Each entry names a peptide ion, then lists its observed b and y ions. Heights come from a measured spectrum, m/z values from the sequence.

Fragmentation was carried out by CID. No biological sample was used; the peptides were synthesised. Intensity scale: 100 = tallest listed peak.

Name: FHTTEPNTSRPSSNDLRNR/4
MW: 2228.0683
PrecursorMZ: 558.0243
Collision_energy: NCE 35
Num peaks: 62
175.12 1 y1
193.59 1 b3++
223.14 1 y3++
225.13 1 y5+++
244.12 1 b4++
263.14 1 y6+++
279.68 53 y4++
285.13 23 b2
289.16 1 y2
292.15 1 y7+++
308.64 1 b5++
321.17 1 y8+++
337.19 1 y5++
353.52 1 y9+++
357.17 1 b6++
386.18 3 b3
391.19 1 b10+++
394.21 1 y6++
405.55 1 y10+++
414.19 1 b7++
423.54 1 b11+++
434.56 1 y11+++
437.73 1 y7++
445.26 1 y3
464.71 1 b8++
468.24 1 y12+++
481.24 1 y8++
487.23 1 b4
506.26 1 y13+++
508.23 1 b9++
529.77 6 y9++
538.61 29 y14+++
558.35 1 y4
581.62 3 y15+++
586.28 1 b10++
595.61 1 b16+++
647.65 1 b17+++
648.99 100 y17+++
651.34 1 y11++
673.37 2 y5
678.32 1 b12++
685.66 1 b18+++
694.67 4 y18+++
701.86 5 y12++
721.84 1 b13++
758.88 1 y13++
778.86 1 b14++
787.42 1 y6
807.41 4 y14++
836.37 17 b15++
871.93 1 y15++
874.45 1 y7
892.91 1 b16++
922.45 1 y16++
961.48 1 y8
970.96 1 b17++
1015.45 1 b9
1027.99 1 b18++
1041.51 1 y18++
1058.53 1 y9
1171.55 1 b10
1268.60 1 b11

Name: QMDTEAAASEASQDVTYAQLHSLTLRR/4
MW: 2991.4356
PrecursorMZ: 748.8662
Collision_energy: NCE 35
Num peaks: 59
260.11 2 b2
294.85 1 y7+++
329.72 1 y5++
331.22 2 y2
332.54 1 y8+++
373.24 1 y6++
375.13 3 b3
375.23 3 y9+++
398.91 1 y10+++
441.77 1 y7++
444.30 5 y3
453.26 4 y11+++
476.18 4 b4
498.31 2 y8++
519.97 2 y13+++
545.35 4 y4
558.31 2 y14+++
562.34 4 y9++
597.86 8 y10++
601.00 8 y15+++
605.22 5 b5
630.01 17 y16+++
653.69 22 y17+++
658.44 13 y5
676.26 9 b6
679.39 18 y11++
696.70 5 y18+++
725.71 40 y19+++
729.91 61 y12++
773.07 28 y21+++
779.45 30 y13++
796.75 68 y22+++
818.33 14 b8
836.96 67 y14++
839.76 29 y23+++
873.44 12 y24+++
900.99 47 y15++
905.37 5 b9
911.79 31 y25+++
944.51 100 y16++
955.47 4 y26+++
980.02 86 y17++
995.61 2 y8
1034.41 4 b10
1044.55 29 y18++
1088.06 16 y19++
1105.45 4 b11
1123.58 10 y20++
1123.67 10 y9
1124.49 2 b21++
1159.10 1 y21++
1192.48 1 b12
1194.62 1 y22++
1194.71 1 y10
1224.55 1 b23++
1320.54 1 b13
1409.67 1 b26++
1435.56 1 b14
1557.89 1 y13

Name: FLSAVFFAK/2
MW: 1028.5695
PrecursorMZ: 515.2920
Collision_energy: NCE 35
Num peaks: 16
147.11 1 y1
218.15 2 y2
261.16 32 b2
306.18 1 y5++
348.19 4 b3
365.22 3 y3
385.22 1 y7++
419.23 3 b4
441.76 1 y8++
611.36 7 y5
665.37 1 b6
682.39 8 y6
769.42 100 y7
812.43 1 b7
882.51 3 y8
883.47 3 b8

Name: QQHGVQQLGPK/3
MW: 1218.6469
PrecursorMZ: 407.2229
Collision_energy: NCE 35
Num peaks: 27
147.11 5 y1
197.60 1 b3++
207.64 2 y4++
226.11 2 b4++
244.17 20 y2
257.12 2 b2
275.64 34 b5++
301.19 68 y3
335.70 100 y6++
339.67 20 b6++
394.18 8 b3
413.74 3 y8++
414.27 43 y4
460.24 5 b8++
482.27 8 y9++
488.75 6 b9++
537.28 5 b10++
542.33 50 y5
546.30 8 y10++
550.27 13 b5
670.39 46 y6
678.33 3 b6
769.46 1 y7
806.39 1 b7
826.48 1 y8
919.47 1 b8
963.54 1 y9

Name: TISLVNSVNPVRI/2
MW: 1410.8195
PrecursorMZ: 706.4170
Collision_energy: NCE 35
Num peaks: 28
215.14 1 b2
288.20 8 y2
302.17 1 b3
349.22 1 y6++
387.27 1 y3
415.26 2 b4
449.76 1 y8++
484.32 33 y4
499.29 1 y9++
514.32 5 b5
555.84 1 y10++
598.37 26 y5
599.35 13 y11++
628.37 3 b6
640.87 100 b12++
655.89 1 y12++
697.44 14 y6
715.40 1 b7
784.47 10 y7
814.47 6 b8
898.51 26 y8
928.51 15 b9
997.58 9 y9
1025.56 1 b10
1110.66 2 y10
1124.63 6 b11
1197.69 10 y11
1280.73 1 b12